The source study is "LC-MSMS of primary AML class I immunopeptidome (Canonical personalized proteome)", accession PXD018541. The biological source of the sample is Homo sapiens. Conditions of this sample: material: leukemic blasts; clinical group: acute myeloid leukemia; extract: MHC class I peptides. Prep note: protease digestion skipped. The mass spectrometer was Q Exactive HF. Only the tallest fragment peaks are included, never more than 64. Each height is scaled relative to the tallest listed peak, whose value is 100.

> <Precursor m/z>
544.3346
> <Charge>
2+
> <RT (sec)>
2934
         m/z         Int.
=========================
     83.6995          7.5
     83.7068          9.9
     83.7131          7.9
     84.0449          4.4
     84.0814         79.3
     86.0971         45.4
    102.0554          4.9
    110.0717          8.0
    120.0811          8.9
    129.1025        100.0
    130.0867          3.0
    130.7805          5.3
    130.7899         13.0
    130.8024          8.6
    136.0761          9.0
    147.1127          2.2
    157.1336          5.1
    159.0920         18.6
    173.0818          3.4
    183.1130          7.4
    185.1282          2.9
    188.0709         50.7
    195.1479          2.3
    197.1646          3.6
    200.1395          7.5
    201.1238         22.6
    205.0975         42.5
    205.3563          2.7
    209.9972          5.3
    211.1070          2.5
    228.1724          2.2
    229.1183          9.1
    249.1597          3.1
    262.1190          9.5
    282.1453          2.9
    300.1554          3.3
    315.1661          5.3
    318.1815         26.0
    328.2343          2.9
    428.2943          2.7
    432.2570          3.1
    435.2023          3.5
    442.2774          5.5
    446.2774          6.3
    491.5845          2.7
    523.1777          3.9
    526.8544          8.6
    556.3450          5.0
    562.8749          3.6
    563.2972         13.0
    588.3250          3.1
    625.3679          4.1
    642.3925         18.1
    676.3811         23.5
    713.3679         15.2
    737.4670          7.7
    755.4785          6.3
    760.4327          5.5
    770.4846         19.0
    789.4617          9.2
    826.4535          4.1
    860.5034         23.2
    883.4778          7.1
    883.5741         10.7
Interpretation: KAKTNVKLW
Match probability: 99%
PTMs: none
Molecular formula: C51H86N14O12
Theoretical neutral mass: 1086.6550 Da
Precursor error: -0.3 ppm
Bond coverage: 5 of 8
From protein: cAMP-dependent protein kinase type I-alpha regulatory subunit (PRKAR1A, P10644)
Position in protein: 216-224
Species: Homo sapiens
Residues whose order the peaks leave open: K1-A2, T4-V6
Annotated peaks: 205.0975 y1 | 318.1815 y2 | 446.2774 y3 | 760.4327 y6 | 200.1395 b2 | 328.2343 b3 | 642.3925 b6 | 770.4846 b7 | 883.5741 b8 | 183.1130 b2-NH3 | 625.3679 b6-NH3 | 315.1661 int(TNV) | 84.0814 Imm-K-NH3 | 86.0971 Imm-L/I | 159.0920 Imm-W
Probable second peptide in the scan: EVALIMREK (2+), giving 147.1127 y1 | 229.1183 b2 | 300.1554 b3 | 432.2570 y3 | 563.2972 y4 | 676.3811 y5 | 789.4617 y6 | 860.5034 y7